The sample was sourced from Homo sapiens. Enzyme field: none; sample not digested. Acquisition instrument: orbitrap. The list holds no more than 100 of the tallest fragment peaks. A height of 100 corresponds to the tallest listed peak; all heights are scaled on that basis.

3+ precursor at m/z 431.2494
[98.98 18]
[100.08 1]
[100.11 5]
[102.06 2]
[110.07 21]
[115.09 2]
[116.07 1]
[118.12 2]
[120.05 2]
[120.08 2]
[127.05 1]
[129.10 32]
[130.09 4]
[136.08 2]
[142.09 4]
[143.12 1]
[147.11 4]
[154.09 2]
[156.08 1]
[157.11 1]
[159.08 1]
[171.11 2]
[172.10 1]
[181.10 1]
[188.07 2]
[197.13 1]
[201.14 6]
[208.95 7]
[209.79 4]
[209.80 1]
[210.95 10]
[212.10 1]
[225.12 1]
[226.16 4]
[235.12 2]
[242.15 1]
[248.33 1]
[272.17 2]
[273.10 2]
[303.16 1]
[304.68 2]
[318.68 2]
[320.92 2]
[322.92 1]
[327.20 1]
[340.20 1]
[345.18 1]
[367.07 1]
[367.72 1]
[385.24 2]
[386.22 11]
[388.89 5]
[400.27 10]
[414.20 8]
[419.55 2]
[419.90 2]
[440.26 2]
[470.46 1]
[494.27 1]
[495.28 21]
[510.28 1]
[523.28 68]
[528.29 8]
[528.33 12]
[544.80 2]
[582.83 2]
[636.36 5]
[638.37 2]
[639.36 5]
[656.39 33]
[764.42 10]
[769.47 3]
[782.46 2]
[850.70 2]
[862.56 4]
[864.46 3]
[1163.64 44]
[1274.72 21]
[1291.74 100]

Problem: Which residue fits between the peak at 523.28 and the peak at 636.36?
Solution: It works out to 113.08, which fits leucine or isoleucine (L/I) (residue mass 113.08).

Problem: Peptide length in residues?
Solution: Peptide length = 10 residues.

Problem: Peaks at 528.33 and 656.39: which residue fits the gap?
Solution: Observed difference: 128.06. Matching residue: glutamine (Q). Residue mass: 128.06.

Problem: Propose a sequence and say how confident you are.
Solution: RTQHIQQPRK (confidence 99%)

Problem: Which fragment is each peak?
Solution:
1291.74 precursor
523.28 b4
656.39 y5
129.10 y1-H2O
495.28 a4
110.07 immonium H
528.33 y4
386.22 b3
764.42 b6
400.27 y3
639.36 y5-NH3
636.36 b5
147.11 y1
130.09 y1-NH3
769.47 y6
385.24 y6(2+)
318.68 b5(2+)
510.28 int. QQPR

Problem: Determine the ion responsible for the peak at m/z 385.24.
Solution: m/z 385.24 is due to y6(2+), that is, the last 6 residues (IQQPRK), charge 2+.

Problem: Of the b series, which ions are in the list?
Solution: b3, b4, b5 and b6.